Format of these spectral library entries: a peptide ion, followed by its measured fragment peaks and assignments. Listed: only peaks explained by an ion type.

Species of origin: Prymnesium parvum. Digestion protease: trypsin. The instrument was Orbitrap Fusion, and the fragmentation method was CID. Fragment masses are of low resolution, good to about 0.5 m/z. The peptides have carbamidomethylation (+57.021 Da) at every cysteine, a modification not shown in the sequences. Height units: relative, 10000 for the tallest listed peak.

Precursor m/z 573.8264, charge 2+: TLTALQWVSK
187.15	3110 = a2
215.18	3174 = b2
234.14	2286 = y2
316.18	970 = b3
333.25	1267 = y3
369.23	1436 = b4-H2O
387.21	551 = b4
466.83	1710 = y8²⁺
482.39	1252 = b5-H2O
500.29	1511 = b5
519.33	1932 = y4
520.26	508 = y4 M+1
564.80	10000 = precursor-H2O²⁺
628.24	753 = b6
647.36	2063 = y5
648.40	679 = y5 M+1
760.42	1479 = y6
761.23	567 = y6 M+1
797.32	775 = b7-NH3
798.29	406 = b7-NH3 M+1
831.48	2290 = y7
832.42	1243 = y7 M+1
895.52	623 = b8-H2O
913.50	3533 = b8
914.59	905 = b8 M+1
932.52	8916 = y8
933.52	4482 = y8 M+1
1000.49	1017 = b9
1001.56	346 = b9 M+1
Est. probability: 0.99

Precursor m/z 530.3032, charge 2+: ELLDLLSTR
175.15	359 = y1
215.23	482 = a2
243.03	890 = b2
276.17	873 = y2
338.19	588 = b3-H2O
345.19	993 = y3-H2O
356.19	320 = b3
363.26	10000 = y3
453.28	2617 = b4-H2O
471.23	430 = b4
476.29	5146 = y4
521.22	8345 = precursor-H2O²⁺
566.36	4106 = b5-H2O
584.34	566 = b5
589.33	2393 = y5
679.43	4822 = b6-H2O
697.36	945 = b6
704.41	2891 = y6
766.53	359 = b7-H2O
817.49	2191 = y7
Est. probability: 0.99

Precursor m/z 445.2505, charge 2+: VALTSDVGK
143.13	1265 = a2
147.14	1559 = y1
171.15	2833 = b2
284.21	912 = b3
286.15	590 = y3-NH3
360.21	1082 = y7²⁺
385.23	785 = b4
418.28	1850 = y4
436.25	10000 = precursor-H2O²⁺
505.30	990 = y5
587.41	1620 = b6
606.32	2339 = y6
607.34	863 = y6 M+1
719.46	5771 = y7
720.42	3251 = y7 M+1
725.38	621 = b8-H2O
790.41	697 = y8
Est. probability: 0.99